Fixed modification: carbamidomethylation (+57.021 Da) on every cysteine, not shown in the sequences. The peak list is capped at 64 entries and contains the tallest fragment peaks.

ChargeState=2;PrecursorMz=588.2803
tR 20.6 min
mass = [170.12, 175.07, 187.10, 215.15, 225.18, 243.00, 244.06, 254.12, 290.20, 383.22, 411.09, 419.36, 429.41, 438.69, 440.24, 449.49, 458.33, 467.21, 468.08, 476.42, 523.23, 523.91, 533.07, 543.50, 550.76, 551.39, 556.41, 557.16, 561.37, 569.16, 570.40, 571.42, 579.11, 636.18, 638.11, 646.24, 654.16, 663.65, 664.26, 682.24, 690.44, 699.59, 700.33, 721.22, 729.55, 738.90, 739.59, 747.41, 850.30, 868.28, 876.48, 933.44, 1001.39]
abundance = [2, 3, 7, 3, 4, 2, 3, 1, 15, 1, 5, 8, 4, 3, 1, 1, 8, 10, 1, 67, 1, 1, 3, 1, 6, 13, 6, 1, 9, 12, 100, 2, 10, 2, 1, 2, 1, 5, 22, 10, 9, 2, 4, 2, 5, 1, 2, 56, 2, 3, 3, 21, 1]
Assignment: ELGEGTLGEDR (prob. 0.99)
Modifications: none; Elemental formula: C47H78N14O21; Calculated monoisotopic mass: 1174.5466 Da; Precursor error: -0.5 ppm; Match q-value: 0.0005; Protein: Aminopyrimidine aminohydrolase (tenA, A0A136WI61); Organism: Anaerotignum neopropionicum; Observed mass: 1174.546 Da; Order taken from the database: E1-L2, T6-L7
Ions assigned: 175.07 y1, 290.20 y2, 419.36 y3, 476.42 y4, 690.44 y6, 747.41 y7, 876.48 y8, 438.69 y8^2+, 933.44 y9, 467.21 y9^2+, 429.41 b4, 700.33 b7, 225.18 b2-18, 411.09 b4-18, 569.16 b6-18, 682.24 b7-18, 739.59 b8-18, 868.28 b9-18, 215.15 a2, 579.11 p-18^2+

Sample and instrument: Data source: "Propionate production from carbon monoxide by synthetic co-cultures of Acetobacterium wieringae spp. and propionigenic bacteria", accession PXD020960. Organisms in this study: Acetobacterium wieringae and Anaerotignum neopropionicum DSM 3847. Recorded for this sample: strain: Acetobacterium wieringae strain JM + Anaerotignum neopropionicum DSM 3847; material: cell pellet; treatment: carbon monoxide with 20 mM acetate; medium: basal medium with 1 mM formate, 0.1 g/L yeast extract, 20 mM acetate, CO/N2/CO2 (50:30:20) headspace; time: day 15; extract: SDS lysate, in-gel trypsin digest; fraction: gel slice 3. Proteolysis was carried out with trypsin. The fragmentation method was CID, and the measurements were made on LTQ Orbitrap. Fragments were measured at unit resolution, so match them within 0.5 m/z.